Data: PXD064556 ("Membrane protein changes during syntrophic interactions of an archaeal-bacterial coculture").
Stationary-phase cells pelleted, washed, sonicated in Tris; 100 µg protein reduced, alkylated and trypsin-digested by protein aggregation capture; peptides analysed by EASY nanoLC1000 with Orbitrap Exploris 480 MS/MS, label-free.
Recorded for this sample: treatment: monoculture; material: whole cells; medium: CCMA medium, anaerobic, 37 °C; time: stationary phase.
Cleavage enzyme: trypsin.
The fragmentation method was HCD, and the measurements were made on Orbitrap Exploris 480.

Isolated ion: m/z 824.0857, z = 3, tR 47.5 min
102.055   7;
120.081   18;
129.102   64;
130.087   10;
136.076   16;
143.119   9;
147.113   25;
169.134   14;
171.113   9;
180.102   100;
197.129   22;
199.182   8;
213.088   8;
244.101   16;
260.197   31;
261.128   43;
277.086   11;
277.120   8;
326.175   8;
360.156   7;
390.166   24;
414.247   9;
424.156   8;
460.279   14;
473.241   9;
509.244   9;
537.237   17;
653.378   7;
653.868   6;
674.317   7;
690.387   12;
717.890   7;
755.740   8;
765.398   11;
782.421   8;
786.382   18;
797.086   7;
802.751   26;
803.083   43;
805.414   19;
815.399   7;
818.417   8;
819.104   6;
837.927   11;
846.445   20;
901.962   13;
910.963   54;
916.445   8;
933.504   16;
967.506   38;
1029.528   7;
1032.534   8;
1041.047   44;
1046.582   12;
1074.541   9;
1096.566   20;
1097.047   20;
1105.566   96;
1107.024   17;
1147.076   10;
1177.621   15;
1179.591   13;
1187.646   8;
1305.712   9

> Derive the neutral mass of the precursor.
The calculation (m/z − 1.00728) × 3 returns 2469.235 Da.

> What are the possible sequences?
1) LM[+15.9949]EFIEQEEKMLKDMVAEIK: firm

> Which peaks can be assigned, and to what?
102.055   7 Imm-E;
120.081   18 Imm-F;
129.102   64 y1-H2O;
130.087   10 y1-NH3;
136.076   16 n/a;
143.119   9 int(VA-CO);
147.113   25 y1;
169.134   14 n/a;
171.113   9 int(VA);
180.102   100 n/a;
197.129   22 b2-CH4SO;
199.182   8 n/a;
213.088   8 n/a;
244.101   16 n/a;
260.197   31 y2;
261.128   43 b2;
277.086   11 int(M[+15.9949]E);
277.120   8 int(EF);
326.175   8 b3-CH4SO;
360.156   7 n/a;
390.166   24 b3;
414.247   9 n/a;
424.156   8 int(M[+15.9949]EF);
460.279   14 y4;
473.241   9 b4-CH4SO;
509.244   9 a4;
537.237   17 b4;
653.378   7 y11(2+);
653.868   6 n/a;
674.317   7 n/a;
690.387   12 y6;
717.890   7 y12(2+);
755.740   8 n/a;
765.398   11 n/a;
782.421   8 y13(2+);
786.382   18 n/a;
797.086   7 n/a;
802.751   26 parent-CH4SO(3+);
803.083   43 parent-CH4SO(3+) isotope;
805.414   19 y7;
815.399   7 n/a;
818.417   8 parent-NH3(3+);
819.104   6 n/a;
837.927   11 y14-NH3(2+);
846.445   20 y14(2+);
901.962   13 y15-H2O(2+);
910.963   54 y15(2+);
916.445   8 n/a;
933.504   16 y8;
967.506   38 y16(2+);
1029.528   7 n/a;
1032.534   8 y17-NH3(2+);
1041.047   44 y17(2+);
1046.582   12 y9;
1074.541   9 n/a;
1096.566   20 y18-H2O(2+);
1097.047   20 y18-NH3(2+);
1105.566   96 y18(2+);
1107.024   17 n/a;
1147.076   10 n/a;
1177.621   15 y10;
1179.591   13 n/a;
1187.646   8 n/a;
1305.712   9 y11